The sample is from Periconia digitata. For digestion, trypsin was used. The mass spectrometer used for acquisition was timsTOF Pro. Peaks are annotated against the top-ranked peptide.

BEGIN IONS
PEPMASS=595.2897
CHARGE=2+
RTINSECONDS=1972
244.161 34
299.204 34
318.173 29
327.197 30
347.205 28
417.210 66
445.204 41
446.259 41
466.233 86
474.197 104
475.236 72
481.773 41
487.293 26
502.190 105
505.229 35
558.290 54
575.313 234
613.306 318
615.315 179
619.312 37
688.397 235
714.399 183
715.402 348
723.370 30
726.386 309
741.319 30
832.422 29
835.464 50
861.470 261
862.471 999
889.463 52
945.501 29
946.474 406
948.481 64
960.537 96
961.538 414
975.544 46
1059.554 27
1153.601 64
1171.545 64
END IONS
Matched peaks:
318.17,y3 +GNK
575.31,y6 +SGI
688.40,y7 +L
835.46,y8 +F
502.19,b5
558.29,y6-NH3
741.32,b8-H2O
474.20,a5
Ranking:
  [Gln->pyro-Glu]-QEGGFLSGIGNK, 90%
Intensity explained: 16%
Bonds covered: 4 of 11
Measured neutral mass: 1188.565 Da
Residues the ladder does not order: Q1-G4, S7-I9, G10-K12